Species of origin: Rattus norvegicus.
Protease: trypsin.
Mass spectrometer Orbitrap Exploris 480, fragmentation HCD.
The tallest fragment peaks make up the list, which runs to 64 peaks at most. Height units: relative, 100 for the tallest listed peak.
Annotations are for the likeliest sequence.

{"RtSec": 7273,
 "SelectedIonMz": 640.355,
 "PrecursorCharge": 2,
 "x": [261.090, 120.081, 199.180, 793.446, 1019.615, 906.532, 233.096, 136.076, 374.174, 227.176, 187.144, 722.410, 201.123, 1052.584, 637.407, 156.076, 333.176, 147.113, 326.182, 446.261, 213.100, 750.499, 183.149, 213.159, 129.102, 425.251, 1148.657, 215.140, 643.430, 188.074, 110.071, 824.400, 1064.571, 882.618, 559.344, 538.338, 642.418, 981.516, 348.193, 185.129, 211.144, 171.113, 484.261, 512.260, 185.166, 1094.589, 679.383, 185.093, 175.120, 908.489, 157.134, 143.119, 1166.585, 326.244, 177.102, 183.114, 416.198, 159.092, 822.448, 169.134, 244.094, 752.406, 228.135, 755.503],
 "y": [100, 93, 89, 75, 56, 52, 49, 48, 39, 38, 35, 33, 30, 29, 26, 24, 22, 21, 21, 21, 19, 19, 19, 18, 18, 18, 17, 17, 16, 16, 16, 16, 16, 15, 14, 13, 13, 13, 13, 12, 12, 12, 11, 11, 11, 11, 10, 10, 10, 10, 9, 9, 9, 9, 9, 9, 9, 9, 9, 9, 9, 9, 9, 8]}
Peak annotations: 147.11: y1, 333.18: y3, 446.26: y4, 559.34: y5, 722.41: y6, 793.45: y7, 906.53: y8, 1019.62: y9, 1148.66: y10, 261.09: b2, 374.17: b3, 129.10: y1-18, 233.10: a2, 348.19: int(LAY), 136.08: imm(Y)
Match: MELLAYLLGEK [confident]
Modified residues: none | Molecular formula: C59H98N12O17S | Calculated mass: 1278.6894 Da | Explained intensity: 40% | Cleavages seen: 9 of 10 | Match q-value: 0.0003 | Protein match: Glutathione S-transferase kappa 1 (Gstk1, P24473) | Position in protein: 203-213 | Species: Rattus norvegicus | Neutral mass: 1278.695 Da | Order taken from the database: G9-E10